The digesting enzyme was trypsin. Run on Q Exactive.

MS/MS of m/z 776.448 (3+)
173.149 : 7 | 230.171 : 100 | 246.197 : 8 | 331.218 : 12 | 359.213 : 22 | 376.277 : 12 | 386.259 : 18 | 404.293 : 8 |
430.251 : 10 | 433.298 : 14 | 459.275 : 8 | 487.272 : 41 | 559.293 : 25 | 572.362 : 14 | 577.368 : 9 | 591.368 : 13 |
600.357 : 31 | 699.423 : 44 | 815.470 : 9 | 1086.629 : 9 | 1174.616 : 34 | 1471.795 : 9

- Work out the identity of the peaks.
  376.28 → y1 +K[TMT6plex]
591.37 → y3 +SQ
1174.62 → y8
359.21 → b1 +[TMT6plex]-E
487.27 → b2 +Q
600.36 → b3 +I
699.42 → b4 +V
577.37 → b6++ +PK[TMT6plex]
331.22 → a1
459.28 → a2
572.36 → a3
230.17 → intact tag

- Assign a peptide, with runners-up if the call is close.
  [TMT6plex]-EQIVPK[TMT6plex]PEEEVSQK[TMT6plex] [99%]

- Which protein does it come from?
  Large ribosomal subunit protein uL22 (rpl17, Q7T1K0), residues 154 to 167.

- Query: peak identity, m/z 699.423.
  m/z 699.423 is due to b4, that is, the first 4 residues (EQIV), charge 1+.

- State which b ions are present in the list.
  b1, b2, b3, b4 and b6.